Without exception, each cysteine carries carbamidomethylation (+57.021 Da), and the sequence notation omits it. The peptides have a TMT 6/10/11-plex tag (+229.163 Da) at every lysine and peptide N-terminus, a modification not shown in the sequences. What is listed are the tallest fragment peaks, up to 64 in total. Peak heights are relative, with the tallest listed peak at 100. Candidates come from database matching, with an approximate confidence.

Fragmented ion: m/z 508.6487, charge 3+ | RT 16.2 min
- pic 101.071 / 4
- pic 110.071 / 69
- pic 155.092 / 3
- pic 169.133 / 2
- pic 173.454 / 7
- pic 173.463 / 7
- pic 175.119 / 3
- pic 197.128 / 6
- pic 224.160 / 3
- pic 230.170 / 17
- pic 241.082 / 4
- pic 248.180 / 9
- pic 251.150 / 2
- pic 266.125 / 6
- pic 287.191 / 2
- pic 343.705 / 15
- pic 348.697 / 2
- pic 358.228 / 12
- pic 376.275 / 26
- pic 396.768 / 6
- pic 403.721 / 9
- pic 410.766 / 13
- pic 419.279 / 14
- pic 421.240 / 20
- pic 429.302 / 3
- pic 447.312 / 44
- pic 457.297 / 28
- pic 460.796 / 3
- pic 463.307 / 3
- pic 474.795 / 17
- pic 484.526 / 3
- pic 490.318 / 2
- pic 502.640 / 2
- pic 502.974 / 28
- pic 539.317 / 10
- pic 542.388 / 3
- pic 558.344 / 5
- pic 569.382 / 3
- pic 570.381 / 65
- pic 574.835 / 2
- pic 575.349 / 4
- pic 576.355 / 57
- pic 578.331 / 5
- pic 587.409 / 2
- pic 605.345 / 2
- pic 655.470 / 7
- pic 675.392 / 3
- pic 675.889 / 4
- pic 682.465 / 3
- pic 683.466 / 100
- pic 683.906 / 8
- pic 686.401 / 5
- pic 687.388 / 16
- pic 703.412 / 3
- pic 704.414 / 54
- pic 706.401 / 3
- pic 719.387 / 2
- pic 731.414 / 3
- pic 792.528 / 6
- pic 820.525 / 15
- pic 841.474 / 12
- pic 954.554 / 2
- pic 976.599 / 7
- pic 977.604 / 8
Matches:
1. QVLLHQQ(+0.98)AK (confidence 0.99)
Mods: deamidation on Q7; Elemental formula: C63[13C]8H120N16[15N]2O18; Monoisotopic mass: 1522.9237 Da; Intensity explained: 81%; Cleavages seen: 8 of 8; Source protein: Lactotransferrin (LTF, P02788); Residues: 630-638; Species: Homo sapiens; Neutral mass: 1522.924 Da
Matched peaks: 101.071 immonium Q, 110.071 immonium H, 224.160 y2++, 230.170 tag ion, 251.150 int(LH), 266.125 int(HQ), 358.228 b1, 376.275 y1, 410.766 b5++, 421.240 y5++, 429.302 a2, 447.312 y2, 457.297 b2, 474.795 b6++, 502.640 prec-H2O+++, 502.974 prec-NH3+++, 539.317 b7++, 542.388 a3, 558.344 y3-H2O, 570.381 b3, 574.835 b8++, 575.349 y8-NH3++, 576.355 y3, 655.470 a4, 683.466 b4, 686.401 y4-H2O, 687.388 y4-NH3, 704.414 y4, 792.528 a5, 820.525 b5, 841.474 y5, 954.554 y6

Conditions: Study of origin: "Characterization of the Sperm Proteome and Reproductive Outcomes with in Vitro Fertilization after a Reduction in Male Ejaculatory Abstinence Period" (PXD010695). Biological source: Homo sapiens. The proteins were cleaved with trypsin. MS/MS on Orbitrap Fusion, fragmentation by HCD.